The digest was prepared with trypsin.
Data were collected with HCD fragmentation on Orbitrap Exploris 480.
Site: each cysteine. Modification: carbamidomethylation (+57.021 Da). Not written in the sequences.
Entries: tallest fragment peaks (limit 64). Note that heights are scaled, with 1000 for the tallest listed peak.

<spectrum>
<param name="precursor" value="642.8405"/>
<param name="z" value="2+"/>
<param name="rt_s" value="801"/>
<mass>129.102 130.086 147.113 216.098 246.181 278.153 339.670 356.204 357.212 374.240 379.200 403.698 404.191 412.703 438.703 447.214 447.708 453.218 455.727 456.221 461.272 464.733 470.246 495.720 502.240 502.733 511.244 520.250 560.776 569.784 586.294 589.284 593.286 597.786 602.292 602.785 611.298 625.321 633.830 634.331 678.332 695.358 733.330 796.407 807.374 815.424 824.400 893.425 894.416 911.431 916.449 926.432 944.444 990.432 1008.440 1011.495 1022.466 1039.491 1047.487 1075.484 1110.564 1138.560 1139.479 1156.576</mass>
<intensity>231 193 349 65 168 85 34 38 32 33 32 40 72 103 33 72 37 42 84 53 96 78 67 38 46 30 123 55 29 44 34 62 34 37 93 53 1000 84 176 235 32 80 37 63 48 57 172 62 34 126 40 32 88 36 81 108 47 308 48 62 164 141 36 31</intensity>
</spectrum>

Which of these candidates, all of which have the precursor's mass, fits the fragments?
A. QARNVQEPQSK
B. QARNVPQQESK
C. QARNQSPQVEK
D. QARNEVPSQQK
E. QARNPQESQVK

Option E. Matched b and y ions per candidate: 6 for A, 6 for B, 7 for C, 6 for D and 16 for E.

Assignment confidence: strong
Assignments: 129.102 y1-18; 130.086 y1-17; 147.113 y1; 216.098 int SQ; 246.181 y2; 339.670 b6-17^2; 356.204 b3; 357.212 y3-17; 374.240 y3; 403.698 b7-18^2; 404.191 b7-17^2; 412.703 b7^2; 447.214 b8-18^2; 447.708 b8-17^2; 453.218 b4-17; 456.221 b8^2; 461.272 y4; 470.246 b4; 511.244 b9-18^2; 520.250 b9^2; 560.776 b10-18^2; 569.784 b10^2; 633.830 prec-18^2; 634.331 prec-18^2+i; 678.332 b6-17; 695.358 b6; 796.407 a7; 807.374 b7-17; 815.424 y7; 824.400 b7; 893.425 b8-18; 911.431 b8; 1011.495 a9; 1022.466 b9-17; 1039.491 b9; 1110.564 a10; 1138.560 b10